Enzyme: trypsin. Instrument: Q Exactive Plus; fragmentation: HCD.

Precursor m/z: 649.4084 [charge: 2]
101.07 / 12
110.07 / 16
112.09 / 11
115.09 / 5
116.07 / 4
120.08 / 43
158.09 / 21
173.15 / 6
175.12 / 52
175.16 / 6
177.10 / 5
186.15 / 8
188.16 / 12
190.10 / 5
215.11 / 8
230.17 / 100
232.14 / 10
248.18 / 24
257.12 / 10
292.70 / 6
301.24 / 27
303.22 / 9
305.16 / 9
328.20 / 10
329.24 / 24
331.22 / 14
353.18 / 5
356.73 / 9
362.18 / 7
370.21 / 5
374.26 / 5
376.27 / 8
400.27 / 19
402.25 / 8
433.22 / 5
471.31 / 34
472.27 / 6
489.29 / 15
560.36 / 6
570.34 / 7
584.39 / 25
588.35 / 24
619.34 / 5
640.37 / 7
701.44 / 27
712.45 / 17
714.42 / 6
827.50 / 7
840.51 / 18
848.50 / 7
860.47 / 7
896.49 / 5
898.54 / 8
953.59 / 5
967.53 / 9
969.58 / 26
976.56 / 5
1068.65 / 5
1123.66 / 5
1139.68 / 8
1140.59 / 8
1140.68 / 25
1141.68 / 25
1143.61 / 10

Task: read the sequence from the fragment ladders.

Converting the precursor at m/z 649.4084 (2+) to neutral mass gives 1296.802 Da.

y ions read from the C-terminal end; the starting point is water plus a proton (19.018):
y1 175.12: +156.10 = R
y2 232.14: +57.02 = G
y(n) 714.42: +482.28 = a stretch that the mass alone does not identify
y(n) 827.50: +113.08 = L/I
y(n) 898.54: +71.04 = A
y(n) 969.58: +71.04 = A
MH+ exceeds the last y ion by 328.23, corresponding to V with the terminal +229.16

b series (read from the N-terminus; start 1.007, a proton):
b1 329.24: +328.23 = V with the terminal +229.16
b2 400.27: +71.03 = A
b3 471.31: +71.04 = A
b4 584.39: +113.08 = L/I
b5 712.45: +128.06 = Q
b6 840.51: +128.06 = Q
b7 953.59: +113.08 = L/I
From the final b ion to the full peptide (MH+, water subtracted): 326.21 = a stretch that the mass alone does not identify

The complement of y 232.14 lies 113.09 from b 953.59: L/I

Sequence matched: (+229.16)-VAAIQQILGR (theoretical mass 1296.808 Da). These steps cannot tell L from I.

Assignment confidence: firm, 99%
Peaks accounted for:
* 230.17 = tag ion
* 175.12 = y1
* 471.31 = b3
* 301.24 = a1
* 969.58 = y9
* 584.39 = b4
* 329.24 = b1
* 158.09 = y1-NH3
* 400.27 = b2
* 840.51 = b6
* 712.45 = b5
* 101.07 = immonium Q
* 112.09 = immonium R-NH3
* 328.20 = y3-NH3
* 232.14 = y2
* 215.11 = y2-NH3
* 898.54 = y8
* 827.50 = y7
* 714.42 = y6
* 370.21 = IQQ internal
* 953.59 = b7